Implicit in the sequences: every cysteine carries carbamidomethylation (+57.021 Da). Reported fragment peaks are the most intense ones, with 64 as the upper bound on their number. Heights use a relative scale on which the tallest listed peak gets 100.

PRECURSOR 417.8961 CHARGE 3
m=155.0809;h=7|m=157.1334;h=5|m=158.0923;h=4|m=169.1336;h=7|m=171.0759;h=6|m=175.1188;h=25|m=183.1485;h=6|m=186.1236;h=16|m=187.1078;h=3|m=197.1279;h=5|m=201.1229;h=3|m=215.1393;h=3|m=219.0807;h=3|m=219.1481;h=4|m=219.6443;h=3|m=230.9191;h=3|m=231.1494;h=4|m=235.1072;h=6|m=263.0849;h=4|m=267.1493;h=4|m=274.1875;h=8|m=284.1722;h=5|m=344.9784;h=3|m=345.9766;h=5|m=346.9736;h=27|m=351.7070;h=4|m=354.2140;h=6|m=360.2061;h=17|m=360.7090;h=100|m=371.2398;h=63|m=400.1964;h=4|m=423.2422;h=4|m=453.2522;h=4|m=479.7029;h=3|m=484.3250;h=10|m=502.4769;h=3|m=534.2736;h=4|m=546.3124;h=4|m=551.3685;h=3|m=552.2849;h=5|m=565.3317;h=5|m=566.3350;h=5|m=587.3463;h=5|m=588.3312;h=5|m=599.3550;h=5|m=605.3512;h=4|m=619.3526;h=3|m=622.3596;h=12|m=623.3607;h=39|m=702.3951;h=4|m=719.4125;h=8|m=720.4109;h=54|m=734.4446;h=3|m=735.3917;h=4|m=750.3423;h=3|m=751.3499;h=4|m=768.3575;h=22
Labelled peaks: 158.0923 [y1-NH3], 175.1188 [y1], 186.1236 [y3++], 274.1875 [y2], 354.2140 [y3-NH3], 371.2398 [y3], 423.2422 [b3], 484.3250 [y4], 534.2736 [b4-H2O], 552.2849 [b4], 599.3550 [y5], 750.3423 [b6-H2O], 768.3575 [b6]
Possible sequences:
1. KFFETDLPVR (confidence 99%)
Modified residues: none | Chemical formula: C59H90N14O16 | Share of listed intensity explained: 30% | Bonds covered: 7 of 9 | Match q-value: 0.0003 | Species: Aquifex aeolicus | Precursor neutral mass: 1250.666 Da

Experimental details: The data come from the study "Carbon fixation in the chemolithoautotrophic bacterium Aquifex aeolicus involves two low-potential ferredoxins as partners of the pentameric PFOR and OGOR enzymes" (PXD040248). Source species: Aquifex aeolicus. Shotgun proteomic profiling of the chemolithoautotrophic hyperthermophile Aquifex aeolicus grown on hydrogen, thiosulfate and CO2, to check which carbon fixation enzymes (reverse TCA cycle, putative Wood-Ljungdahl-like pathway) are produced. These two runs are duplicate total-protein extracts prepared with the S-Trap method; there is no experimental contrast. Sample conditions: strain: VF5; material: cells; medium: SME mineral medium with thiosulfate under H2/CO2; time: late exponential phase; extract: total protein extract (5% SDS), S-Trap digestion. Peptides were generated by digestion with trypsin. Instrument and fragmentation method: Q Exactive, HCD.